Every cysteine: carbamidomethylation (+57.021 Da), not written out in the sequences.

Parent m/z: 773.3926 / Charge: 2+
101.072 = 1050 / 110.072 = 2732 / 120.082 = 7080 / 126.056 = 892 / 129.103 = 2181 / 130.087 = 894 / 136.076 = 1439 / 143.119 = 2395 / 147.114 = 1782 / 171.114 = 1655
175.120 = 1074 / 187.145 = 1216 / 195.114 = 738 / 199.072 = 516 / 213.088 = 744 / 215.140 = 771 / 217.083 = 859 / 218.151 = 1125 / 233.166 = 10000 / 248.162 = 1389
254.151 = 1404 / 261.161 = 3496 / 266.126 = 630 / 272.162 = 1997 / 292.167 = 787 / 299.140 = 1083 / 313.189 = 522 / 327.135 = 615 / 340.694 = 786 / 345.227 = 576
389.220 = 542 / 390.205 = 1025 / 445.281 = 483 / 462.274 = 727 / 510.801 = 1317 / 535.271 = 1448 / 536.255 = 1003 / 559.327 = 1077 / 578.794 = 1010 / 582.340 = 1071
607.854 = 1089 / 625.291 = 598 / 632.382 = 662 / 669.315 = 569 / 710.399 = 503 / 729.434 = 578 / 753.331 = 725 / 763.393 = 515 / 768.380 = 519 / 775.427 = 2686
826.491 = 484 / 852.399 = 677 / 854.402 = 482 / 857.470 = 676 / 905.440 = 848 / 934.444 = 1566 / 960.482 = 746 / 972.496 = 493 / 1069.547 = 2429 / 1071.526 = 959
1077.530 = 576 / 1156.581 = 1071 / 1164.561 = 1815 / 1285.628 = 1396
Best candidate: FIESPDFQHQVAK
Est. probability: 99%
Modifications: none
Molecular formula: C71H104N18O21
Calculated monoisotopic mass: 1544.7623 Da
Bond coverage: 10 of 12
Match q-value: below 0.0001
From protein: Serine/threonine-protein phosphatase 2A 56 kDa regulatory subunit (RTS1, Q59Q44)
Location: 386-398
Protein's organism: Candida albicans
Precursor neutral mass: 1544.771 Da
Order not shown by the fragments: F1-I2, Q10-V11
Ion assignments: 147.114 = y1, 218.151 = y2, 445.281 = y4, 582.340 = y5, 710.399 = y6, 857.470 = y7, 972.496 = y8, 1069.547 = y9, 1156.581 = y10, 578.794 = y10++, 1285.628 = y11, 261.161 = b2, 390.205 = b3, 129.103 = y1-H2O, 130.087 = y1-NH3, 233.166 = a2, 143.119 = internal VA-CO, 171.114 = internal VA, 199.072 = internal ES-H2O, 213.088 = internal PD, 217.083 = internal ES, 266.126 = internal QH, 101.072 = immonium Q, 110.072 = immonium H, 120.082 = immonium F

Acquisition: Sample organism: Candida albicans. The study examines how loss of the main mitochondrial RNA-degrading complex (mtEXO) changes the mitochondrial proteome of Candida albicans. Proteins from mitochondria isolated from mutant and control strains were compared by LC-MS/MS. Sample conditions: material: isolated mitochondria; extract: FASP trypsin digest. Proteins were digested with trypsin. Peptides were fragmented with HCD and the spectra were recorded on LTQ Orbitrap Elite.